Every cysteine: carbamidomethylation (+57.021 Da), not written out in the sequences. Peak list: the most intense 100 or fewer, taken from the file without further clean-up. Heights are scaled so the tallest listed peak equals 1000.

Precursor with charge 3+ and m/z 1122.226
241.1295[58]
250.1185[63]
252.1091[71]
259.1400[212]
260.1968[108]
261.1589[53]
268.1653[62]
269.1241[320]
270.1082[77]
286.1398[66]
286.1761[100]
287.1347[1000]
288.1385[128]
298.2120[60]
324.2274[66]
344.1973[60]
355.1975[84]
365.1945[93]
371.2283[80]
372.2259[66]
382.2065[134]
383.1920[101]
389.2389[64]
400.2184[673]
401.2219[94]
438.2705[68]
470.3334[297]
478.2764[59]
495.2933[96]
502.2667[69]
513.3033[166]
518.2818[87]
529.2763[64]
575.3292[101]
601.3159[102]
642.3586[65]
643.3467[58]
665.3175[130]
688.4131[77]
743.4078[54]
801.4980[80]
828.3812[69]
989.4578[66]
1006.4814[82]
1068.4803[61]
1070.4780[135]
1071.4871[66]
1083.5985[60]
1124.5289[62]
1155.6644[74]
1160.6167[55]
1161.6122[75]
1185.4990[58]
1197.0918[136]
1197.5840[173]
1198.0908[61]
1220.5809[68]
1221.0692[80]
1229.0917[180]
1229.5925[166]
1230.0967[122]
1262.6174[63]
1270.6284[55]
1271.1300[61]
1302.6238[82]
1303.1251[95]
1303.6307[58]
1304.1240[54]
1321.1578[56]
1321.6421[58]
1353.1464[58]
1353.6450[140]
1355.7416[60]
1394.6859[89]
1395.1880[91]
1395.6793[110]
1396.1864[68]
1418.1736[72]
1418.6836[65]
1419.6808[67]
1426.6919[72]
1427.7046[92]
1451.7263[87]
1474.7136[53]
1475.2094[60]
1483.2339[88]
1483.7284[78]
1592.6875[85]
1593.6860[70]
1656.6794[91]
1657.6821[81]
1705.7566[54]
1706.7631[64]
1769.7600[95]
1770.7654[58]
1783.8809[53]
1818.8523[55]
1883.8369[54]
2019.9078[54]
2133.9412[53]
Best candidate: NTALLFTFPLINHLIN(deam)NNQDQNYM(ox)EEIK
P(correct): 0.65
Other candidates: NTALLFTFPLINHLINN(deam)NQDQNYM(ox)EEIK, probability 0.15; NTALLFTFPLINHLINNN(deam)QDQNYM(ox)EEIK, probability 0.10; NTALLFTFPLINHLINNNQ(deam)DQNYM(ox)EEIK, probability 0.05
The peaks do not settle the modification site.
Protein match: Exported protein, putative phage protein (VSAL_I1922, B6EGM7)
Annotation (best match): 287.1347: b3; 400.2184: b4; 269.1241: b3-18; 259.1400: a3; 1229.0917: y20^2+; 1197.5840: y20-64^2+ iso1; 513.3033: b5; 1229.5925: y20^2+ iso1; 1353.6450: y22^2+ iso1; 1197.0918: y20-64^2+; 1070.4780: y8; 382.2065: b4-18; 665.3175: y5; 288.1385: b3 iso1; 1230.0967: y20^2+ iso2; 1395.6793: y23-64^2+ iso2; 260.1968: y2; 601.3159: y5-64; 383.1920: b4-17; 575.3292: int PLINH; 286.1761: int TAL; 495.2933: b5-18; 1303.1251: y21^2+ iso1; 1769.7600: y14; 401.2219: b4 iso1; 365.1945: int INH; 1656.6794: y13; 1395.1880: y23-64^2+ iso1; 1394.6859: y23-64^2+; 1483.2339: y24^2+; 518.2818: y4; 1592.6875: y13-64; 1302.6238: y21^2+; 1006.4814: y8-64; 1657.6821: y13 iso1; 371.2283: y3-18; 1483.7284: y24^2+ iso1; 688.4131: int PLINHL; 270.1082: b3-17; 1418.1736: y23-17^2+; 1426.6919: y23^2+; 252.1091: int NH; 1593.6860: y13-64 iso1; 828.3812: y6; 1220.5809: y20-17^2+; 1396.1864: y23-64^2+ iso3; 438.2705: int PLIN; 372.2259: a4; 324.2274: int PLI; 1071.4871: y8 iso1; 642.3586: b6-18; 1418.6836: y23-17^2+ iso1; 389.2389: y3; 1706.7631: y14-64 iso1; 268.1653: int TAL-18; 1198.0908: y20-64^2+ iso2; 1271.1300: y21-64^2+ iso1; 298.2120: int ALL; 1475.2094: y24-17^2+ iso1; 478.2764: int LINH; 643.3467: b6-17; 1185.4990: y9; 1353.1464: y22^2+; 1770.7654: y14 iso1; 1303.6307: y21^2+ iso2; 1270.6284: y21-64^2+; 1818.8523: y15-64; 1705.7566: y14-64; 2019.9078: y16; 743.4078: b7-18; 1304.1240: y21^2+ iso3; 2133.9412: y17; 261.1589: int LF; 1474.7136: y24-17^2+

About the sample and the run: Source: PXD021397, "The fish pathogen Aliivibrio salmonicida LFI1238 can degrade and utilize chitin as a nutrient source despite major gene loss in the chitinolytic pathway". Taxon: Aliivibrio salmonicida LFI1238. Cultures in minimal medium with 1% beta-chitin harvested at mid-exponential phase; supernatant, pellet and chitin-bound fractions; BugBuster lysis, TCA precipitation, short SDS-gel cleanup, in-gel trypsin digestion, C18 ZipTip; label-free LC-MS/MS on Q Exactive. The sample: strain: LFI1238; medium: minimal medium with 1% beta-chitin as sole carbon source; time: mid-exponential phase. Proteolytic enzyme: trypsin. Instrument = Q Exactive; fragmentation = HCD.